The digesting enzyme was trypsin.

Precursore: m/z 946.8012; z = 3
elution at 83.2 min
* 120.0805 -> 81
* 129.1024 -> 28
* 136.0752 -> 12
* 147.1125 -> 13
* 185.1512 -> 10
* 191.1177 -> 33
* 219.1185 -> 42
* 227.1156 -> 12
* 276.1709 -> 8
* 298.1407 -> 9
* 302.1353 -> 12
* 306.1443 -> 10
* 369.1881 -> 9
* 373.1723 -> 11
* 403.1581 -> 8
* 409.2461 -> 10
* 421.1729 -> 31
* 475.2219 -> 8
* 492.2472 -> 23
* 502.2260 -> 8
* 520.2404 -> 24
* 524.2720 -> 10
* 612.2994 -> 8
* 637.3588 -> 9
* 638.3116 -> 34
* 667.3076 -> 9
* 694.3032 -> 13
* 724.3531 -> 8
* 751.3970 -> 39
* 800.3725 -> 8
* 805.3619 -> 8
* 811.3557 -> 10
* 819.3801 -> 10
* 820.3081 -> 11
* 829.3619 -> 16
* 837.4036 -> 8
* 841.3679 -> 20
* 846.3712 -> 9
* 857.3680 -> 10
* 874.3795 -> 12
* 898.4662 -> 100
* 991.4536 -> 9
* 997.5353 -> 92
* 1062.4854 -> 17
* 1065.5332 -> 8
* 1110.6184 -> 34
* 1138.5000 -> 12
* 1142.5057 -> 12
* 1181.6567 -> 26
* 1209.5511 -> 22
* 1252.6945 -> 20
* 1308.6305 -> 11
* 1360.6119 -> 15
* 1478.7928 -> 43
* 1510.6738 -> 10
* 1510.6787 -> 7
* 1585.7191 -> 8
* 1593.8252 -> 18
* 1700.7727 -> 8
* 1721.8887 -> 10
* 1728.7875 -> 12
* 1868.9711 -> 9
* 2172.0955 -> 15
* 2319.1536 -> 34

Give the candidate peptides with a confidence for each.
FASDVFSTN(deam)FKDPEAAIVFINDYVK
ID confidence: very likely

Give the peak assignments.
147.1125	y(1)
409.2461	y(3)
524.2720	y(4)
638.3116	y(5)
751.3970	y(6)
898.4662	y(7)
997.5353	y(8)
1110.6184	y(9)
1181.6567	y(10)
1252.6945	y(11)
1478.7928	y(13)
1593.8252	y(14)
1721.8887	y(15)
1868.9711	y(16)
2172.0955	y(19)
2319.1536	y(20)
306.1443	b(3)
421.1729	b(4)
520.2404	b(5)
667.3076	b(6)
1360.6119	b(12)
829.3619	b(15)^2+
1728.7875	b(16)
129.1024	y(1)-H2O
403.1581	b(4)-H2O
502.2260	b(5)-H2O
191.1177	a(2)
492.2472	a(5)
1700.7727	a(16)
276.1709	FK internal
298.1407	PEA internal
302.1353	SDV internal
373.1723	ASDV internal
120.0805	imm F
136.0752	imm Y

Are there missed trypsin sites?
Yes: after K11 (1 in all).

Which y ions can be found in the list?
y1, y3, y4, y5, y6, y7, y8, y9, y10, y11, y13, y14, y15, y16, y19 and y20.

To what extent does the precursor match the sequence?
+0.6 ppm, based on a calculated m/z of 946.8006.

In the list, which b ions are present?
b3, b4, b5, b6, b12, b15 and b16.